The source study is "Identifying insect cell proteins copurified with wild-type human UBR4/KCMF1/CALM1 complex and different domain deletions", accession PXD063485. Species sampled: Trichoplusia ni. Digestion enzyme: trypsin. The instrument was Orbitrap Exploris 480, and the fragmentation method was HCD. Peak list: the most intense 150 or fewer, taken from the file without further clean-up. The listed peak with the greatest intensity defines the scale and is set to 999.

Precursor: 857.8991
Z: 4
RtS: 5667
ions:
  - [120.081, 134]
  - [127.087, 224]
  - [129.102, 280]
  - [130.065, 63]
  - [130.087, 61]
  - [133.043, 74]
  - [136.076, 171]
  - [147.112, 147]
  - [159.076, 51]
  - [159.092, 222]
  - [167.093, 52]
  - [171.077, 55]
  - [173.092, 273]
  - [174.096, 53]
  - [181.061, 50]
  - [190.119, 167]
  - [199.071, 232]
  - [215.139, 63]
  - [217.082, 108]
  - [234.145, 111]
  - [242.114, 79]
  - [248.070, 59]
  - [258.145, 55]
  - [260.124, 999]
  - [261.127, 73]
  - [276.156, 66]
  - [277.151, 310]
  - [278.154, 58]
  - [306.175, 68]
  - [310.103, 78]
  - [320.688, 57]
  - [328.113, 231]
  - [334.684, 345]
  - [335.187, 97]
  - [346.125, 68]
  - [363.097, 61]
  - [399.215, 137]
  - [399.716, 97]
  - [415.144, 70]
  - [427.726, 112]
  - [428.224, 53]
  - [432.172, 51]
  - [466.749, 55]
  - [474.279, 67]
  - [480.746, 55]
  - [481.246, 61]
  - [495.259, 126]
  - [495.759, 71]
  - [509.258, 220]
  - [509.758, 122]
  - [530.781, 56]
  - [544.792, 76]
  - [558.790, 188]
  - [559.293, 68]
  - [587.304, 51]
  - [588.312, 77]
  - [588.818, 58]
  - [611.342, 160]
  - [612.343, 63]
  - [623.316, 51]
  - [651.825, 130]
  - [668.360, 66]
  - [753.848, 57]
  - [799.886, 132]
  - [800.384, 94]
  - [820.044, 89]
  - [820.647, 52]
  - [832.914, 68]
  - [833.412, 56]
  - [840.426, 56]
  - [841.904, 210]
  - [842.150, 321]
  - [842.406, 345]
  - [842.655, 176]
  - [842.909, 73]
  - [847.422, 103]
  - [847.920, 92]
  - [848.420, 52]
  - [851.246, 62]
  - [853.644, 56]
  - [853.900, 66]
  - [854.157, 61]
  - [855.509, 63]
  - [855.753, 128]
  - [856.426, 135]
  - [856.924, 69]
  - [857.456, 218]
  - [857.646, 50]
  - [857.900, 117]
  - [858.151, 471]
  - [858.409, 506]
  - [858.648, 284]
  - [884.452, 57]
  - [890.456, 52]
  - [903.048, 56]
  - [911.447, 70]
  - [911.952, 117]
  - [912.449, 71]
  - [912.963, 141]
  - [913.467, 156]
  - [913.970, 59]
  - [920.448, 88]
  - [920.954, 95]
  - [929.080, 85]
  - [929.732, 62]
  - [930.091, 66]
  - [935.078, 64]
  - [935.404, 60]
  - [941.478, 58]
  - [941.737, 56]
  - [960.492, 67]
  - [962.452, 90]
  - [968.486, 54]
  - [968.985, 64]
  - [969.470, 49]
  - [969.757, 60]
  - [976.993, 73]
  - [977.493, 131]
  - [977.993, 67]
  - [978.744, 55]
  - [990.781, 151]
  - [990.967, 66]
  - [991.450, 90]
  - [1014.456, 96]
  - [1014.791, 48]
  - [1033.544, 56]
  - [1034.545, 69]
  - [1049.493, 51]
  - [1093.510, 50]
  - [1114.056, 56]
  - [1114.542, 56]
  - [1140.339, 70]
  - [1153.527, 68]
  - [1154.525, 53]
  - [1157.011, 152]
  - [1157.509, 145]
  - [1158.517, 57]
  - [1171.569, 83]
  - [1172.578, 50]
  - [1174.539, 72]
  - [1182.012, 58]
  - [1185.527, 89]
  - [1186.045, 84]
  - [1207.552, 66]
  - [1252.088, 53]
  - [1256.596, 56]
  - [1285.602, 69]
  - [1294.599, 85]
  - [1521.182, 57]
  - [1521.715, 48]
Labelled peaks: none made
Likeliest peptide: unknown
Neutral mass: 3427.567 Da